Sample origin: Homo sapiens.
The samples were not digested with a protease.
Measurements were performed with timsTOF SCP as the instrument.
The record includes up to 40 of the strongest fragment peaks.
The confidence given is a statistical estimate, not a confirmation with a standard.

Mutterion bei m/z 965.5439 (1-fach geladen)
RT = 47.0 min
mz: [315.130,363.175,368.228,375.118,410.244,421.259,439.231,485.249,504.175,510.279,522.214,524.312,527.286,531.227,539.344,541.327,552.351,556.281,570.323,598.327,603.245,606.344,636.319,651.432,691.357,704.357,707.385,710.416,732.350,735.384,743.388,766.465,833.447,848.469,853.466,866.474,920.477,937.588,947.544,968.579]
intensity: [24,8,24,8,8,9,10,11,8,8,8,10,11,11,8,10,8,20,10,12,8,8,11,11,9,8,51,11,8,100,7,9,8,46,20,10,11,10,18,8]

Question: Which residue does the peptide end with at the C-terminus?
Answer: V = valine.

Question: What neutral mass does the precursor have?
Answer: In daltons, 964.537, from (m/z − 1.00728) × 1.

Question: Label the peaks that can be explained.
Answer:
368.228  y3
552.351  y5
651.432  y6
766.465  y7
315.130  b3
527.286  b5
598.327  b6
735.384  b7
848.469  b8
421.259  y4-18
510.279  b5-17
570.323  a6
707.385  a7
947.544  parent-18

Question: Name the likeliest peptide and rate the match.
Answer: AQDVLAHLV
P(correct): 0.99

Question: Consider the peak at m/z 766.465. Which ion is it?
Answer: That's y7 at m/z 766.465, in other words the last 7 residues (DVLAHLV), charge 1+.

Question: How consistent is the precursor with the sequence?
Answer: A theoretical m/z of 965.5415 puts the error at +2.5 ppm.

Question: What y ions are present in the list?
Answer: y3, y5, y6 and y7.

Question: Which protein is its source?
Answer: Afadin (AFDN, P55196), residues 715 to 723.